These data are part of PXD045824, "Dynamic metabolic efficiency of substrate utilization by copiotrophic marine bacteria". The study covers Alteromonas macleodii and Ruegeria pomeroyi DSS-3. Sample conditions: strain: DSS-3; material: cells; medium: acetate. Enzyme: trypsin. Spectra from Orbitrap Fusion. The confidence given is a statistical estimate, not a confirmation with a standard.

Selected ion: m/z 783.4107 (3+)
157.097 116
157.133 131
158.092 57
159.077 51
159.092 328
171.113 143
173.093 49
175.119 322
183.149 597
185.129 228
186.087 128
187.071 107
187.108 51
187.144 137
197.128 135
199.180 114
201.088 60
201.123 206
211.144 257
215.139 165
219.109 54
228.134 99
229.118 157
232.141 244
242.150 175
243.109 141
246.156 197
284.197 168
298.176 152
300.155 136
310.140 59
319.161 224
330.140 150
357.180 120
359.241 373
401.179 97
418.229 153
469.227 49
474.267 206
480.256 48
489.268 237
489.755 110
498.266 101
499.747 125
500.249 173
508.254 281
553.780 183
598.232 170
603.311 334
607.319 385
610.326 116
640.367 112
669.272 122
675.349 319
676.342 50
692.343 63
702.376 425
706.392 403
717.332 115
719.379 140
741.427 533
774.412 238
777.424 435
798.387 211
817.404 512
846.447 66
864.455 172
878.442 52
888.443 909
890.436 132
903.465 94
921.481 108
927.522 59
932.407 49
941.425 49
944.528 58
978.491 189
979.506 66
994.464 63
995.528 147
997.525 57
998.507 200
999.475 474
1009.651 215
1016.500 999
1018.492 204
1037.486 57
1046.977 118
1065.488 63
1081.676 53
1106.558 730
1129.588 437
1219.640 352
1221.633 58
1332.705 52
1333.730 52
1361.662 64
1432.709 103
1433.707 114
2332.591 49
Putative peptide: DLAAHVVASGGQLIQADVEDIAR
Match probability: 99%
Modified residues: none | Explained intensity: 57% | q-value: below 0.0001 | Protein match: Oxidoreductase, FAD-binding protein (SPO3666, Q5LM97) | Location: 208-230 | Organism: Ruegeria pomeroyi | Observed mass: 2347.210 Da | Stretches of unproven order: D1-L2, A4-H5
Annotated peaks:
internal-LA-CO	157.133
y1-NH3	158.092
internal-AS	159.077
internal-VA	171.113
y1	175.119
internal-LA	185.129
internal-GQ	186.087
internal-AD	187.071
a2	201.123
b2	229.118
internal-QL	242.150
internal-GGQ	243.109
y2	246.156
b3	300.155
internal-SGGQ	330.140
y3	359.241
y4	474.267
a5	480.256
b11 2+	489.755
y9-H2O 2+	499.747
b5	508.254
b12 2+	553.780
y5	603.311
b6	607.319
b13 2+	610.326
y6	702.376
b7	706.392
b8	777.424
y7	817.404
b9-H2O	846.447
b9	864.455
y8	888.443
b10-H2O	903.465
b10	921.481
b11	978.491
y9-NH3	999.475
y9	1016.500
b12	1106.558
y10	1129.588
b13	1219.640
Further peaks fit a co-eluting peptide: GVPISPFDGHGQPYHIAGSDASGIVWAVGDK [z=4] - b2 157.097, y3 319.161, y4 418.229, y5 489.268, y6 675.349, y7 774.412, y14 1361.662, y15 1432.709